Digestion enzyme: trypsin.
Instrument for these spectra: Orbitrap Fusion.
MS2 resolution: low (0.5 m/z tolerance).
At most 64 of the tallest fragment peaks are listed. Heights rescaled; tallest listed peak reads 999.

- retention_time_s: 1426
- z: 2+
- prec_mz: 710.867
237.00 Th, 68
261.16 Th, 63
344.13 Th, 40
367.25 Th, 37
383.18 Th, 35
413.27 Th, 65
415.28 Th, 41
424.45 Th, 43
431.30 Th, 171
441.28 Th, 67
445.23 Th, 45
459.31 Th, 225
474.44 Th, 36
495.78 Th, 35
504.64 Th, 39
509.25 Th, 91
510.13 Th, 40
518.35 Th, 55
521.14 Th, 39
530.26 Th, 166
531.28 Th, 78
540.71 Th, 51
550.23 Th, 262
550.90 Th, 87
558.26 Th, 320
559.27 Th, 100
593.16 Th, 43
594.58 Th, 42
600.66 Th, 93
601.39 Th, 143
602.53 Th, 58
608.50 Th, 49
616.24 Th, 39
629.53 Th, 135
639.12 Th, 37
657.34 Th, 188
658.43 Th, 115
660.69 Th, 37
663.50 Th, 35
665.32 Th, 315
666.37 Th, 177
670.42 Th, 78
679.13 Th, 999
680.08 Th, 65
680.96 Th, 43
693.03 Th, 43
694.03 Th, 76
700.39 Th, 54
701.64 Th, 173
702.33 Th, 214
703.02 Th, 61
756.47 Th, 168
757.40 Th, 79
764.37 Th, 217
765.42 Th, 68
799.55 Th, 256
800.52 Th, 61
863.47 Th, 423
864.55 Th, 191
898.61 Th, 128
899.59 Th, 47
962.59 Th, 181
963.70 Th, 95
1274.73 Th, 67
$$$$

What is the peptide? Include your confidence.
YGTHVVVGVTM(ox)GGK 99%

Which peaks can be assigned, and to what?
y3	261.16
a4	431.30
b4-H2O	441.28
b4	459.31
y5	509.25
y5 iso1	510.13
a5	530.26
y11^2	550.23
b5	558.26
b5 iso1	559.27
y13^2	629.53
b6	657.34
y7	665.32
y7 iso1	666.37
p-H2O^2	701.64
b7	756.47
b7 iso1	757.40
y8	764.37
y8 iso1	765.42
y9	863.47
y9 iso1	864.55
y10	962.59
y10 iso1	963.70
b13	1274.73

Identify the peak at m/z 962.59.
The peak at m/z 962.59 is y10: the last 10 residues (VVVGVTMGGK), charge 1+.

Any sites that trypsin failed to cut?
It has none.